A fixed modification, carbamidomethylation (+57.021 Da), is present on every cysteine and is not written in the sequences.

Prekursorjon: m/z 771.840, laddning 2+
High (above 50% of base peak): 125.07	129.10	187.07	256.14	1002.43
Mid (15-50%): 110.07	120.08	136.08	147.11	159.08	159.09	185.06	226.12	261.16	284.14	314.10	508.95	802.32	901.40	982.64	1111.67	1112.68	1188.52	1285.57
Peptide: DAAPWTVMCSYNK
Estimated confidence: 0.99
Could also be: -
Formula: C67H99N17O21S2
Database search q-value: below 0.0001
Precursor neutral mass: 1541.665 Da
Order taken from the database: D1-A2, M8-Y11
Assignments: y1-H2O = 129.10 | Imm-Y = 136.08 | y1 = 147.11 | a2 = 159.08 | Imm-W = 159.09 | b2 = 187.07 | int. PW-CO = 256.14 | y2 = 261.16 | int. PW = 284.14 | y6 = 802.32 | y7 = 901.40 | y8 = 1002.43 | y9 = 1188.52 | y10 = 1285.57

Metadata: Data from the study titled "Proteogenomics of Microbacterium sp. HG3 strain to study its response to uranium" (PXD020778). Species of origin: Microbacterium sp. The sample: strain: HG3. Cleavage enzyme: trypsin. Spectra were acquired on Q Exactive HF.